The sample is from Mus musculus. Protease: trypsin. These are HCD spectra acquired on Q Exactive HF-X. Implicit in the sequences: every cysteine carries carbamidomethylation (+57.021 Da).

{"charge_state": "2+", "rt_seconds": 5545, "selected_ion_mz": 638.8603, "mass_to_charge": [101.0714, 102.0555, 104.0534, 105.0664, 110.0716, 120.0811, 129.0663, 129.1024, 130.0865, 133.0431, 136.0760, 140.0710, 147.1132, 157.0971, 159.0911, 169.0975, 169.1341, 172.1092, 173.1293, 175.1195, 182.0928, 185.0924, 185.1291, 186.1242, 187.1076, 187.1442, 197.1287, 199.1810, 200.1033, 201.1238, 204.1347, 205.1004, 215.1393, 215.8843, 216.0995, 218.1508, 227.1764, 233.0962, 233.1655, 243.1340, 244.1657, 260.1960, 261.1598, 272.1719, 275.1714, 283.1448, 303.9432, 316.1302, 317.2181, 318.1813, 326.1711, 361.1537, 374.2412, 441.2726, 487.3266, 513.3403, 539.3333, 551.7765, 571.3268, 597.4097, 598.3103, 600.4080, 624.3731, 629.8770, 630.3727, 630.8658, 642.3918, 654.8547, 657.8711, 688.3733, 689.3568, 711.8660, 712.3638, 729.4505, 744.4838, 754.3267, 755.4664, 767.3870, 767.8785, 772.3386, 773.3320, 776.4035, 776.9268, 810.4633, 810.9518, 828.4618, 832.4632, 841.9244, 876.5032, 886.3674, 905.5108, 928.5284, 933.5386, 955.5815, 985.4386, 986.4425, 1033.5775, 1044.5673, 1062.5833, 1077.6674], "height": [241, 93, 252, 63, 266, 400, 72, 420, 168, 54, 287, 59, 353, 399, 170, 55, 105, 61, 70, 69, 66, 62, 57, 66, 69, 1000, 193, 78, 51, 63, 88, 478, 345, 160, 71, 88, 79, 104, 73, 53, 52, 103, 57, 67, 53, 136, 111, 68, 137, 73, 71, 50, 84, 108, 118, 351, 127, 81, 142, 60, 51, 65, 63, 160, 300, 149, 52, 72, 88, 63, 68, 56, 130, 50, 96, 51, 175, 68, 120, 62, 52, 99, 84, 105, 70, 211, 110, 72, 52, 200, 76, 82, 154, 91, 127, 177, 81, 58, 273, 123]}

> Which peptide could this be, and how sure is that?
#1 TIEGFEILVQK: almost certain

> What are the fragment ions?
[(147.1132, "y1"), (275.1714, "y2"), (374.2412, "y3"), (487.3266, "y4"), (600.4080, "y5"), (729.4505, "y6"), (933.5386, "y8"), (1062.5833, "y9"), (215.1393, "b2"), (129.1024, "y1-H2O"), (130.0865, "y1-NH3"), (1044.5673, "y9-H2O"), (197.1287, "b2-H2O"), (326.1711, "b3-H2O"), (187.1442, "a2"), (101.0714, "imm. Q"), (102.0555, "imm. E"), (120.0811, "imm. F")]
Likely co-fragmented peptide: DVTHSTMNVVWEPVLGK (3+, m/z 638.00): y2 204.1347, y3 317.2181, y5 513.3403, y7 828.4618, b8 886.3674, b9 985.4386